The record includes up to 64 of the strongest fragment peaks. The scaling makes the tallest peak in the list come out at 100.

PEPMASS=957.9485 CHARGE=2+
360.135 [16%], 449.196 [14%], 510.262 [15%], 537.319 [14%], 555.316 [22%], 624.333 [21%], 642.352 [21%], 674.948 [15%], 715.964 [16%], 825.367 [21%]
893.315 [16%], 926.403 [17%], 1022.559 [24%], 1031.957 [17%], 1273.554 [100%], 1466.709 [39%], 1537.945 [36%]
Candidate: EKPTVSPPSVEEGETEEA
Est. probability: 60%
Runners-up: anything else, probability 40%
Peak assignments:
- y4, 449.20
- y12, 1273.55
- b5, 555.32
- b6 +S, 642.35
- b10, 1022.56
- b14, 1466.71
- b6-18, 624.33
- int(PPSVE), 510.26

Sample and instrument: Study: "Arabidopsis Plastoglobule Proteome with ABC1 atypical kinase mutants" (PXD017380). Source species: Arabidopsis thaliana. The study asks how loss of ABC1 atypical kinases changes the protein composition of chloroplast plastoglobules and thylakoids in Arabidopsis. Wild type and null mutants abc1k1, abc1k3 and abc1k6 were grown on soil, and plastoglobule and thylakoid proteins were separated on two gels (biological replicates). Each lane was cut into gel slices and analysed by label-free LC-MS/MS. Experimental condition: strain: Col-0; time: 2.5 weeks growth; medium: soil, 16 hour photoperiod. Digestion enzyme: trypsin. The instrument in this experiment was Q Exactive.